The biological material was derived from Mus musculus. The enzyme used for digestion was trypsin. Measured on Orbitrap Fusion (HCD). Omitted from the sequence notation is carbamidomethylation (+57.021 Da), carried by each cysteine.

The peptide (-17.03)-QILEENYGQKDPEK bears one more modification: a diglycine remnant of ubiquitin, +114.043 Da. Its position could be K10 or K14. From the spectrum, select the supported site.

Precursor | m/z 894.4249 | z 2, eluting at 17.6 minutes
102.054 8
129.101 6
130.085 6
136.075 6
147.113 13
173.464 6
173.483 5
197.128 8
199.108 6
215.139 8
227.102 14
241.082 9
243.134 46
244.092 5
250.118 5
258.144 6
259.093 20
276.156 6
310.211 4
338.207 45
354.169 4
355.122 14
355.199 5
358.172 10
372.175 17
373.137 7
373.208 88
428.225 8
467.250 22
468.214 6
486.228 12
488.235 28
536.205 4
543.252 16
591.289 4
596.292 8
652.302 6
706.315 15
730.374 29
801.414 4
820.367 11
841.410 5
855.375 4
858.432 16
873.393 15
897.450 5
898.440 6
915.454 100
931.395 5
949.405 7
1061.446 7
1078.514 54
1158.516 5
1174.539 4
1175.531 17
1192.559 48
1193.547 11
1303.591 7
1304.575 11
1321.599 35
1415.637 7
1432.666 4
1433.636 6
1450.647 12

Modification site K10, peptide (-17.03)-QILEENYGQK(+114.04)DPEK. y1 at 147.113, y3 at 373.208 and y4 at 488.235 can be explained by K10 but not by K14.

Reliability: 99%
Ions assigned: 102.05 (imm(E)); 129.10 (y1-H2O); 130.09 (y1-NH3); 136.08 (imm(Y)); 147.11 (y1); 197.13 (a2); 199.11 (int(PE-CO)); 215.14 (int(LE-CO)); 227.10 (int(PE)); 241.08 (int(EE-H2O)); 243.13 (int(LE)); 244.09 (int(EN)); 258.14 (y2-H2O); 259.09 (int(EE)); 276.16 (y2); 310.21 (a3); 338.21 (b3); 354.17 (int(LEE-H2O)); 355.12 (int(EEN-H2O)); 355.20 (y3-H2O); 358.17 (int(K(+114.04)D)); 372.18 (int(LEE)); 373.14 (int(EEN)); 373.21 (y3); 428.23 (int(GQK(+114.04))); 467.25 (b4); 486.23 (int(QK(+114.04)D)); 488.24 (y4); 543.25 (int(GQK(+114.04)D)); 591.29 (int(YGQK(+114.04))); 596.29 (b5); 652.30 (y10-H2O^2); 730.37 (y5); 841.41 (y6-NH3); 858.43 (y6); 873.39 (b7); 897.45 (y7-H2O); 915.45 (y7); 1078.51 (y8); 1174.54 (y9-H2O); 1175.53 (y9-NH3); 1192.56 (y9); 1303.59 (y10-H2O); 1304.58 (y10-NH3); 1321.60 (y10); 1415.64 (b11); 1450.65 (y11)